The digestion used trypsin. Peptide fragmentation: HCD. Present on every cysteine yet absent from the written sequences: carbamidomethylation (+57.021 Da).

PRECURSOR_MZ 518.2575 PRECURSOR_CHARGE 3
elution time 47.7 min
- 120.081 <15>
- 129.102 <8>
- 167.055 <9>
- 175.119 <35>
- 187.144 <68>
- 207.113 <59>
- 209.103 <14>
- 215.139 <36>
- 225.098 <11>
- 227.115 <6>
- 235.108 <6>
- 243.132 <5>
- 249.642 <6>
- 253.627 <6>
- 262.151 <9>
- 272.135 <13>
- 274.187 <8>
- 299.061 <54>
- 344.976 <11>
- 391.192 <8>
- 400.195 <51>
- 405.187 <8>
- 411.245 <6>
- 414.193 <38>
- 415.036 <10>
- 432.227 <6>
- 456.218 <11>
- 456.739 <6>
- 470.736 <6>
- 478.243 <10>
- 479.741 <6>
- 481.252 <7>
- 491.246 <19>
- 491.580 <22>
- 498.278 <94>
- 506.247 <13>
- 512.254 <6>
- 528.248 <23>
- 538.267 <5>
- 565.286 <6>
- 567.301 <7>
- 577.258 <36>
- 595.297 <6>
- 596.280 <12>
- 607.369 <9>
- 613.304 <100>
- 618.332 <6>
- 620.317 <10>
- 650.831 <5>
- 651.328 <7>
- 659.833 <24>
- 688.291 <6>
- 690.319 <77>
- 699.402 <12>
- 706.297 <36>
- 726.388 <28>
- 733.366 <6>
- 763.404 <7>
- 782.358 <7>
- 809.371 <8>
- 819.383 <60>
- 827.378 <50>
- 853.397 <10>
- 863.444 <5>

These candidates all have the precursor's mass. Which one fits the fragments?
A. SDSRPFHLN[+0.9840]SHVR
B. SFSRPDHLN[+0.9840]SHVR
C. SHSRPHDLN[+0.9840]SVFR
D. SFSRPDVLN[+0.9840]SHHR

Answer: B
Looking at matched b and y ions, we get 15 for A, 19 for B, 4 for C and 9 for D.

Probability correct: 0.99
Ions assigned: 175.119 -> y_1 | 274.187 -> y_2 | 411.245 -> y_3 | 498.278 -> y_4 | 249.642 -> y_4++ | 613.304 -> y_5 | 726.388 -> y_6 | 863.444 -> y_7 | 432.227 -> y_7++ | 538.267 -> y_9++ | 659.833 -> y_11++ | 733.366 -> y_12++ | 235.108 -> b_2 | 478.243 -> b_4 | 690.319 -> b_6 | 827.378 -> b_7 | 414.193 -> b_7++ | 470.736 -> b_8++ | 528.248 -> b_9++ | 481.252 -> y_4-NH3 | 595.297 -> y_5-H2O | 596.280 -> y_5-NH3 | 650.831 -> y_11-H2O++ | 809.371 -> b_7-H2O | 405.187 -> b_7-H2O++ | 207.113 -> a_2 | 512.254 -> precursor-H2O+++ | 225.098 -> SH internal | 456.218 -> SRPD internal | 506.247 -> RPDH internal | 120.081 -> imm(F) | 651.328 -> y_11-H2O++ isotope